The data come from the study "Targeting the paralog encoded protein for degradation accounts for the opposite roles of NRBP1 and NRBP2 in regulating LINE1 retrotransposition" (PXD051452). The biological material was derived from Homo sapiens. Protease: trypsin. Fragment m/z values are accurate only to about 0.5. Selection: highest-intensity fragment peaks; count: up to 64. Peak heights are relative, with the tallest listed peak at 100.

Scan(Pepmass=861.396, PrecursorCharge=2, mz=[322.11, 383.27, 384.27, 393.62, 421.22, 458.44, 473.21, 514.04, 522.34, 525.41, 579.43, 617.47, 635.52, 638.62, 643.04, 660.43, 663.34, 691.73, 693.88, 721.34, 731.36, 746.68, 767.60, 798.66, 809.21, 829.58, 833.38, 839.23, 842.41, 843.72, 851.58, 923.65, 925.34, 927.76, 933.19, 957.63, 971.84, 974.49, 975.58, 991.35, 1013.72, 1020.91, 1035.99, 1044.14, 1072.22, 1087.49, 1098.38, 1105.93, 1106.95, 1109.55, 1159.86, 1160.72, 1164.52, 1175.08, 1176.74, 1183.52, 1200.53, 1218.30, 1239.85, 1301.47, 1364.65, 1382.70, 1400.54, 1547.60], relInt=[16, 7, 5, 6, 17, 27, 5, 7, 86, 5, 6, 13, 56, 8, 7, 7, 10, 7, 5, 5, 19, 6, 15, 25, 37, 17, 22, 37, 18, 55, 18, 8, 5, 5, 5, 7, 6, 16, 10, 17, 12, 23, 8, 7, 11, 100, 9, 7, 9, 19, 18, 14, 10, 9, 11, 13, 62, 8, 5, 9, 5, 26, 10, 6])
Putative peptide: (ac)-AGDMENAENILTVM(ox)R (fairly high, 90%)
Monoisotopic mass: 1720.7760 Da
Matched intensity: 48%
Protein: Leucine-rich PPR motif-containing protein, mitochondrial (LRPPRC, P42704)
Organism: Homo sapiens
Residues whose order the peaks leave open: A1-E5, E8-N9
Matched peaks:
ion	m/z
y2	322.11
y3	421.22
y4	522.34
y5-H2O	617.47
y5	635.52
b6	660.43
b7	731.36
y13-H2O++	767.60
b8-H2O	842.41
b9	974.49
b9 13C	975.58
b10	1087.49
y10	1176.74
b11-NH3	1183.52
b11	1200.53
b12	1301.47
b13-H2O	1382.70
b13	1400.54
b14	1547.60